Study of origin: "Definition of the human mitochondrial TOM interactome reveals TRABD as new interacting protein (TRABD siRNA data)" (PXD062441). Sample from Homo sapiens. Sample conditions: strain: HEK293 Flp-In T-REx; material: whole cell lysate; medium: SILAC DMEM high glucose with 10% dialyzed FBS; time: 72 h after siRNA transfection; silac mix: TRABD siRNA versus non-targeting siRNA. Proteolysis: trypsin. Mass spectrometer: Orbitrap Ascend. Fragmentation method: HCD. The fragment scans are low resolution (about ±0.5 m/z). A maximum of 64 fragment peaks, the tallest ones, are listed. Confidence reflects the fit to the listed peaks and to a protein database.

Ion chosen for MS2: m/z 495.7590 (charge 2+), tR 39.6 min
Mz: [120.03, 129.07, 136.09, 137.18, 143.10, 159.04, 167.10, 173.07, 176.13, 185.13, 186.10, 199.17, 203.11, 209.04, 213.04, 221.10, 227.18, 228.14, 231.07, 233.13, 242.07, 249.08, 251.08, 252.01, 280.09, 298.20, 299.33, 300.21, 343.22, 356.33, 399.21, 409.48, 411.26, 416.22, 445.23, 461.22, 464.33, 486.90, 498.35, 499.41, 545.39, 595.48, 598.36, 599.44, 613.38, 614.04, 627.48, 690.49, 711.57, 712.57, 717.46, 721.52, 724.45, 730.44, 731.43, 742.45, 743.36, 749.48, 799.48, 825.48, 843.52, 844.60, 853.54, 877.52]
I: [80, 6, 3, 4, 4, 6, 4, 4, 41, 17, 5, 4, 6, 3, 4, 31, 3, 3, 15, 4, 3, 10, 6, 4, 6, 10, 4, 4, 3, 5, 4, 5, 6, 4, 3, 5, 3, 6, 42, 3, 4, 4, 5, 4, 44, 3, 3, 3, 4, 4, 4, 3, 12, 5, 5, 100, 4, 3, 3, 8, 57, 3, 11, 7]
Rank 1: FTEDSLLR(+10.01)
Reliability: 99%
Mods: a heavy SILAC label on R8 | Calculated monoisotopic mass: 989.5057 Da | Precursor error: -2.3 ppm | Intensity explained: 53% | Bonds covered: 7 of 7 | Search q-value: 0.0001 | Protein match: DNA (cytosine-5)-methyltransferase 1 (DNMT1, P26358) | Taxon: Homo sapiens | Stretches of unproven order: none
Interpreted peaks:
742.45	y6
843.52	y7
613.38	y5
498.35	y4
221.10	a2
185.13	y1
231.07	b2-H2O
724.45	y6-H2O
298.20	y2
249.08	b2
825.48	y7-H2O
411.26	y3
743.36	y6 isotope
167.10	y1-H2O
499.41	y4 isotope
844.60	y7 isotope